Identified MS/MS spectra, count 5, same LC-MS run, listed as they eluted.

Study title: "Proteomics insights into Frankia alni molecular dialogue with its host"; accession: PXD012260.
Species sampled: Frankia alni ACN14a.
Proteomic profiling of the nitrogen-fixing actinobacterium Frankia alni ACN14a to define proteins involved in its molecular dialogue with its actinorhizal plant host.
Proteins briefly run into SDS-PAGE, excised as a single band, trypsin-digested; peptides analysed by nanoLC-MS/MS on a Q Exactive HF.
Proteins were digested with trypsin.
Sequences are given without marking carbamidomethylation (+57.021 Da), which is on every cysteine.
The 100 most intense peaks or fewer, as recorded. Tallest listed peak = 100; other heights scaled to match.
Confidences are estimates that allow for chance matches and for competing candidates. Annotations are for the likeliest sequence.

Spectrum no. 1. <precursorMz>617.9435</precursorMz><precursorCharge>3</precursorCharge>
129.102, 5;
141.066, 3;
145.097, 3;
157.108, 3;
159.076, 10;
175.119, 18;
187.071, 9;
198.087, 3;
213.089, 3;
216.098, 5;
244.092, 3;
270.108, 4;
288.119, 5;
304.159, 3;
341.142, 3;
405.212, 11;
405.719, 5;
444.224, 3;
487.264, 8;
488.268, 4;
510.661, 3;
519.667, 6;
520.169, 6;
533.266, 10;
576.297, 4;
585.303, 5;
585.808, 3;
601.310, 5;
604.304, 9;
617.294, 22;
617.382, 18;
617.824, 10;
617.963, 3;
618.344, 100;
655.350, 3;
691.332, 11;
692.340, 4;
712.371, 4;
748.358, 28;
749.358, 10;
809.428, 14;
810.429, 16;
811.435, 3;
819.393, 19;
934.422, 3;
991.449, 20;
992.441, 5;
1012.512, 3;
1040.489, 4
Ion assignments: y1 (175.119), y2 (304.159), y3 (405.212), y4 (533.266), y5 (604.304), y6 (691.332), y7 (748.358), y8 (819.393), y9 (934.422), y10 (991.449), b2 (187.071), b3 (288.119), y1-H2O (157.108), b3-H2O (270.108), b4-H2O (341.142), a2 (159.076), internal ASG-H2O (198.087), internal ASG (216.098), internal GDA (244.092), y6 13C (692.340), y7 13C (749.358)
Peptide: GETASGASAQGDAGSAQTER via the M+1 peak
How sure: 0.99
Alternative assignments: none
Mods: none
Monoisotopic mass: 1849.8038 Da

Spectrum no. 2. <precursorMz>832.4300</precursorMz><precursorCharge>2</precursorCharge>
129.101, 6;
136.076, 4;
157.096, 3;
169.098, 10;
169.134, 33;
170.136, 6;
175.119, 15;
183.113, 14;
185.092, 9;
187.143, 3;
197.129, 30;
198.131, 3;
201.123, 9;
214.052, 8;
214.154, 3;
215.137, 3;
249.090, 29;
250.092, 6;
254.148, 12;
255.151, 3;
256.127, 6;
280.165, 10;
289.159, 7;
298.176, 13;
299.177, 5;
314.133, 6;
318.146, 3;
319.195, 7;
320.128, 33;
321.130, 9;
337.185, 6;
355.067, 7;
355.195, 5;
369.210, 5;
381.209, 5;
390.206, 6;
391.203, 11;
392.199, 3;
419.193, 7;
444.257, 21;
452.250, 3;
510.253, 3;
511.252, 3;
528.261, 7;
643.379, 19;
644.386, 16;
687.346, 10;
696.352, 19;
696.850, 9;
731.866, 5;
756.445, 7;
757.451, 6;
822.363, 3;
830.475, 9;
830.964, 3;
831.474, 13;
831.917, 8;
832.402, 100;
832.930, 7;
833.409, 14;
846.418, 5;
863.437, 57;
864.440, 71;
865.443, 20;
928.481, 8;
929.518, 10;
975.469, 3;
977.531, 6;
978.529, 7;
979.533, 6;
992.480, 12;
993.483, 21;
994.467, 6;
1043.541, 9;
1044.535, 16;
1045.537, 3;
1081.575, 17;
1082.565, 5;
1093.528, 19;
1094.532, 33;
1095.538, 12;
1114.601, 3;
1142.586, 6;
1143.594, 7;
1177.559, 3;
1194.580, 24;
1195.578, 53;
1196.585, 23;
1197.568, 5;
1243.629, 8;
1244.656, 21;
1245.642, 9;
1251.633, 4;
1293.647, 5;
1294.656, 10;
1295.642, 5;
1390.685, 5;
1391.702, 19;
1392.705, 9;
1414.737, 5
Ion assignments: y1 (175.119), y3 (289.159), y4 (390.206), y8 (863.437), y9 (992.480), y10 (1093.528), y11 (1194.580), y12 (1293.647), y13 (1390.685), b2 (201.123), b4 (369.210), y8-NH3 (846.418), y9-NH3 (975.469), y11-NH3 (1177.559), y13-NH3²⁺ (687.346), b2-H2O (183.113), b3-H2O (254.148), internal SAP (256.127), internal PVT-H2O (280.165), internal PVT (298.176), internal SAPV (355.195), b3-H2O 13C (255.151), internal PVT 13C (299.177), y8 13C (864.440), y8 13C2 (865.443), y9 13C (993.483), y10 13C (1094.532), y10 13C2 (1095.538), y11 13C (1195.578), y11 13C2 (1196.585), y12 13C (1294.656)
Peptide: LSAPVTTEPTQFTGGR via the M+2 peak
How sure: 0.99
Alternative assignments: none
Mods: none
Monoisotopic mass: 1660.8420 Da

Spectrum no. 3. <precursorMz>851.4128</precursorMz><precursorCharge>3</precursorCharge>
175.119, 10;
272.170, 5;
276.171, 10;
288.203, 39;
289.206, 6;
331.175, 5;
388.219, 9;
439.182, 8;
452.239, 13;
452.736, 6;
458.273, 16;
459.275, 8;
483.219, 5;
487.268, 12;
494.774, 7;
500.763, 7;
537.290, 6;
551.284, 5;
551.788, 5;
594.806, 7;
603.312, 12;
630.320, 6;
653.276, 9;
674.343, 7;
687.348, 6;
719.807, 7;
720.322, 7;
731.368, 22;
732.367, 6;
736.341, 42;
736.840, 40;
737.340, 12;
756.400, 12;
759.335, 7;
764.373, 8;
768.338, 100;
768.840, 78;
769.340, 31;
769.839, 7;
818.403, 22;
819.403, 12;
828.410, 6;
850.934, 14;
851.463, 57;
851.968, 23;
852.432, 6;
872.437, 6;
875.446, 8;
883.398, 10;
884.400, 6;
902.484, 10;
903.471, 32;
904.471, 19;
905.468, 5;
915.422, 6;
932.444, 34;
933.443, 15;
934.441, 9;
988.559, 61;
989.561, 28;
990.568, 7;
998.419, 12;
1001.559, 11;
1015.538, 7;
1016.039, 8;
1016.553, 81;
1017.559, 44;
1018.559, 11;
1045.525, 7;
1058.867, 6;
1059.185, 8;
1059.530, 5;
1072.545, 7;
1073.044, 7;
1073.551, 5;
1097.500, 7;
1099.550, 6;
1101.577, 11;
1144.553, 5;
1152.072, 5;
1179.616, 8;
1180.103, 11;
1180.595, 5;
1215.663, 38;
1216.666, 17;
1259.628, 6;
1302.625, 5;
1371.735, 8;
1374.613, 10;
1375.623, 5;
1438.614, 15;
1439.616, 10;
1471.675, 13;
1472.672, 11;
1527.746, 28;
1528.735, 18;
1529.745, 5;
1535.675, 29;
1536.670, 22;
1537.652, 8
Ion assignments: y1 (175.119), y2 (272.170), y4 (458.273), y7 (883.398), y8 (998.419), y9 (1097.500), y12 (1438.614), y12²⁺ (719.807), y13 (1535.675), y13²⁺ (768.338), y19³⁺ (737.340), b7 (756.400), b8 (903.471), b8²⁺ (452.239), b9 (1016.553), y7-CH4SO (819.403), y12-CH4SO (1374.613), y13-CH4SO (1471.675), y13-CH4SO²⁺ (736.341), y13-H2O²⁺ (759.335), a9 (988.559), internal PPDE (439.182), internal PPDEVD (653.276), b8²⁺ 13C (452.736), y4 13C (459.275), y13-CH4SO²⁺ 13C (736.840), y13²⁺ 13C (768.840), y13²⁺ 13C2 (769.340), y13²⁺ 13C3 (769.839), y7 13C (884.400), b8 13C (904.471), b8 13C2 (905.468), a9 13C (989.561), a9 13C2 (990.568), b9 13C (1017.559), b9 13C2 (1018.559), y12-CH4SO 13C (1375.623), y12 13C (1439.616), y13-CH4SO 13C (1472.672), y13 13C (1536.670)
Peptide: RKGGEVEFIPPDEVDYM(+15.99)DVSPR via the M+1 peak
How sure: 0.99
Alternative assignments: none
Mods: oxidation on M17
Monoisotopic mass: 2550.2061 Da

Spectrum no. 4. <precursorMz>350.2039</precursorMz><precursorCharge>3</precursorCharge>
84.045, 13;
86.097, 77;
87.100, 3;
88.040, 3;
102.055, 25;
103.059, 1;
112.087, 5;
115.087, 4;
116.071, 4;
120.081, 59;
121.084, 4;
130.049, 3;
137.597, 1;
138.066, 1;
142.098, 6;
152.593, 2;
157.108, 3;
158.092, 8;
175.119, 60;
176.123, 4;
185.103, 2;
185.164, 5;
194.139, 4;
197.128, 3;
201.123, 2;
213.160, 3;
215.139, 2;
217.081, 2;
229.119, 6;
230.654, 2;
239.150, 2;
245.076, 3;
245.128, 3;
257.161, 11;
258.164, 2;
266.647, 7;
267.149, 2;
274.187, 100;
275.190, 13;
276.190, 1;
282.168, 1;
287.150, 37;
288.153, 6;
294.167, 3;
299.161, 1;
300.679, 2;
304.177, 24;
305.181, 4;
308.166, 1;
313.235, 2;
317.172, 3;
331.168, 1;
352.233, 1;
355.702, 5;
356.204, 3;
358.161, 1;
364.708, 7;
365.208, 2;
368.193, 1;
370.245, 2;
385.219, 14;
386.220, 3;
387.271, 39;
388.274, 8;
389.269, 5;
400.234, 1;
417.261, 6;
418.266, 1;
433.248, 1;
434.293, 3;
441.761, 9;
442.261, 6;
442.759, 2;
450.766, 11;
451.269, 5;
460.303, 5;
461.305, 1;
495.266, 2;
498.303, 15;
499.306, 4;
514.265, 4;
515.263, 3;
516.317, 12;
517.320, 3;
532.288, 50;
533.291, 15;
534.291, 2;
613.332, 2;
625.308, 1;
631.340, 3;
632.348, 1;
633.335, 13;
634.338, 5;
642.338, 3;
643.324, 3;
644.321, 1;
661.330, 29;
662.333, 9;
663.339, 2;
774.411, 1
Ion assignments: y1 (175.119), y2 (274.187), y2²⁺ (137.597), y3 (387.271), y3²⁺ (194.139), y4 (516.317), y5 (631.340), y7²⁺ (450.766), b2 (304.177), b2²⁺ (152.593), b3 (417.261), b4 (532.288), b4²⁺ (266.647), b5 (661.330), b5²⁺ (331.168), b6 (774.411), y1-H2O (157.108), y1-NH3 (158.092), y2-NH3 (257.161), y3-NH3 (370.245), y4-H2O (498.303), y5-H2O (613.332), y7-H2O²⁺ (441.761), b2-NH3 (287.150), b3-NH3 (400.234), b5-H2O (643.324), a3 (389.269), a5 (633.335), internal LV-CO (185.164), internal LD-CO (201.123), internal LV (213.160), internal DE-CO (217.081), internal LD (229.119), internal DE (245.076), internal LDE (358.161), internal RLD (385.219), internal RLDE (514.265), E-H2O immonium (84.045), L/I immonium (86.097), D immonium (88.040), E immonium (102.055), R-NH3 immonium (112.087), F immonium (120.081), L/I immonium 13C (87.100), E immonium 13C (103.059), F immonium 13C (121.084), y1 13C (176.123), y2-NH3 13C (258.164), b4²⁺ 13C (267.149), y2 13C (275.190), b2-NH3 13C (288.153), b2 13C (305.181), internal RLD 13C (386.220), y3 13C (388.274), b3 13C (418.266), y7-H2O²⁺ 13C (442.261), y7-H2O²⁺ 13C2 (442.759), y7²⁺ 13C (451.269), y4-H2O 13C (499.306), y4 13C (517.320), b4 13C (533.291), b4 13C2 (534.291), y5 13C (632.348), a5 13C (634.338), b5 13C (662.333), b5 13C2 (663.339)
Peptide: FRLDELVR via the M+1 peak
How sure: 0.99
Alternative assignments: none
Mods: none
Monoisotopic mass: 1046.5873 Da

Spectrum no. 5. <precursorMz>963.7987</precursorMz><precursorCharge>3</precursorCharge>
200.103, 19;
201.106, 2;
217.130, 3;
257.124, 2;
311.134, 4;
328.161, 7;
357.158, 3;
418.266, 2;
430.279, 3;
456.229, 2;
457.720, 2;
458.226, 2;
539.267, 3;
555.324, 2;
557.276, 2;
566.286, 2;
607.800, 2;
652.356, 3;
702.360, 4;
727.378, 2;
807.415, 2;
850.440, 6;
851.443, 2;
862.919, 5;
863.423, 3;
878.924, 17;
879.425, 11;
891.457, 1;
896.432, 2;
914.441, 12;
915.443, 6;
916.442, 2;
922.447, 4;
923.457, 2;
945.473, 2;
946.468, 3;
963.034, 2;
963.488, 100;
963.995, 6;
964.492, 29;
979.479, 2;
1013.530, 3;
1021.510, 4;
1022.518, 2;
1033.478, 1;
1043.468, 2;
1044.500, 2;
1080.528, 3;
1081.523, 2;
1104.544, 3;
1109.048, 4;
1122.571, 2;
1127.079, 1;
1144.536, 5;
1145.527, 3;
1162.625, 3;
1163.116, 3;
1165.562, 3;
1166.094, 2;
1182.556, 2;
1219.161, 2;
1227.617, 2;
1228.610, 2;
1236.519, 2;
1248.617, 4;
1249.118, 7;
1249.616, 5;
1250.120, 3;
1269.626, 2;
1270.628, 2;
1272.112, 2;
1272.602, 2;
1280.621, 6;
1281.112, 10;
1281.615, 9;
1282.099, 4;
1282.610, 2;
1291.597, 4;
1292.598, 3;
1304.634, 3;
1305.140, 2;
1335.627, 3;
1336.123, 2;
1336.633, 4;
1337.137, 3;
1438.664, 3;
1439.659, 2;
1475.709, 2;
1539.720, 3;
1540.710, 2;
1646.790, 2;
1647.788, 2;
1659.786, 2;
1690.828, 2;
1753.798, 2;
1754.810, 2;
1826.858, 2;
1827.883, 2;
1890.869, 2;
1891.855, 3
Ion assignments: y4 (418.266), y5 (555.324), y6 (702.360), y8 (914.441), y8²⁺ (457.720), y9 (1043.468), y10 (1144.536), y11 (1291.597), y12 (1438.664), y13 (1539.720), y15 (1753.798), y16 (1890.869), y20²⁺ (1182.556), y22²⁺ (1280.621), b2 (200.103), b3 (328.161), y8-CH4SO (850.440), y8-H2O (896.432), y9-CH4SO (979.479), y10-CH4SO (1080.528), y13-CH4SO (1475.709), y16-CH4SO (1826.858), y18-NH3²⁺ (1044.500), y22-CH4SO²⁺ (1248.617), y22-NH3²⁺ (1272.112), y23-H2O²⁺ (1335.627), b3-NH3 (311.134), internal PVC (357.158), internal PVCV (456.229), internal PVCVT (557.276), b2 13C (201.106), y8²⁺ 13C (458.226), y8-CH4SO 13C (851.443), y8 13C (915.443), y8 13C2 (916.442), y10-CH4SO 13C (1081.523), y22-CH4SO²⁺ 13C (1249.118), y22-CH4SO²⁺ 13C2 (1249.616), y22-CH4SO²⁺ 13C3 (1250.120), y11 13C (1292.598), y23-H2O²⁺ 13C (1336.123), y23-H2O²⁺ 13C2 (1336.633), y23-H2O²⁺ 13C3 (1337.137), y12 13C (1439.659), y15 13C (1754.810)
Peptide: AQQPVCVTIHDVTFFTEPDM(+15.99)HTAVK via the M+2 peak
How sure: 0.99
Alternative assignments: none
Mods: oxidation on M20
Monoisotopic mass: 2886.3681 Da